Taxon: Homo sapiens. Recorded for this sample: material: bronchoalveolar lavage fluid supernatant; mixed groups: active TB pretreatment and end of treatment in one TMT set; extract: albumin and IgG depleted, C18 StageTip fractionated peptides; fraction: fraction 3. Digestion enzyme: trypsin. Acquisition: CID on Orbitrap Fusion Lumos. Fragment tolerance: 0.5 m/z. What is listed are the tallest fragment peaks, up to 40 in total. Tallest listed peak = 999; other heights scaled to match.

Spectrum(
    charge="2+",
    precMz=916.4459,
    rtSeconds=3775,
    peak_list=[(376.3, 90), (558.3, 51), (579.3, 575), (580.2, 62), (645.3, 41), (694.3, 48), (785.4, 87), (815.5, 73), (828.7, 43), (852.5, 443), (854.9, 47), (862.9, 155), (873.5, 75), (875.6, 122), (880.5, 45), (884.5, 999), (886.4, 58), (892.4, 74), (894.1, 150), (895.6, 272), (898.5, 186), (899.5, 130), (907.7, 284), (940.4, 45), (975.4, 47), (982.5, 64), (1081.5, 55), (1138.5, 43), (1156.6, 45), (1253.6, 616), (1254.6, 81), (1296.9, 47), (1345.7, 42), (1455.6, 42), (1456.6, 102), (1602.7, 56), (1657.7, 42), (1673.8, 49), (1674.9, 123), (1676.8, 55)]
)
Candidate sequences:
1. [TMT6plex]-EQASGLC[Carbamidomethyl]YN[Deamidated]YQIR, 99%
Modifications: a TMT 6/10/11-plex tag on the N-terminus, carbamidomethylation on C7 and deamidation on N9 | Molecular formula: C76[13C]4H123N20[15N]O26S | Bond coverage: 8 of 12 | Source protein: Mucin-5AC (MUC5AC, P98088) | Taxon: Homo sapiens | Residues whose order the peaks leave open: E1-Q2, G5-L6, Y10-I12
Peak identities: 558.3: b(3); 579.3: y(4); 580.2: y(4) M+1; 645.3: b(4); 694.3: y(5); 815.5: b(6); 907.7: parent-H2O^2; 975.4: b(7); 1138.5: b(8); 1253.6: b(9); 1254.6: b(9) M+1; 1345.7: y(11); 1455.6: y(12)-H2O; 1456.6: y(12)-NH3; 1657.7: b(12)